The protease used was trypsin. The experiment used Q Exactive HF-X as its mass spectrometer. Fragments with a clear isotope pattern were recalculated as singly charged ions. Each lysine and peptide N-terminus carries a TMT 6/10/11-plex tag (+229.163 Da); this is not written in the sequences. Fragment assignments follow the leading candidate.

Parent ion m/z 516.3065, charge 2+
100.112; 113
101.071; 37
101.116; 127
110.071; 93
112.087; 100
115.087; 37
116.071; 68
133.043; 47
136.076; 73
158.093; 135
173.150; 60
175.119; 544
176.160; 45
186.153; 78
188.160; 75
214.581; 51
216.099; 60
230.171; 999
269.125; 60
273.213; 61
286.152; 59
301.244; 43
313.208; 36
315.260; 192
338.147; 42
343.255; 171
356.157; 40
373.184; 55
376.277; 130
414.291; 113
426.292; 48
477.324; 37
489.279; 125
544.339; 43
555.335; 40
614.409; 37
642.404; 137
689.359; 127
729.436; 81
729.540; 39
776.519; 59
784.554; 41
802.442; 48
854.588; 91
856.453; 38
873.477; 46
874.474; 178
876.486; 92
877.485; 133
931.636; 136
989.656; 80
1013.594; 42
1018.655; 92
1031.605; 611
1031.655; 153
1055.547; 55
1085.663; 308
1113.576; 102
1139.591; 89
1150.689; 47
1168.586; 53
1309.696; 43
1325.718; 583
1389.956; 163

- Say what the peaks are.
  [(175.12, "y1"), (489.28, "y4"), (689.36, "y6"), (343.26, "b1"), (414.29, "b2"), (642.40, "b4"), (729.44, "b5"), (158.09, "y1-17"), (286.15, "y2-17"), (373.18, "y3-17"), (315.26, "a1"), (614.41, "a4"), (1031.61, "precursor"), (101.07, "immonium Q"), (112.09, "immonium R-17"), (230.17, "tag ion")]

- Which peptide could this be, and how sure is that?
  LAEVSQR (0.98)

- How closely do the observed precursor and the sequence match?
  Theoretical m/z 516.3060; mass error +1.0 ppm.

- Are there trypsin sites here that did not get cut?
  No.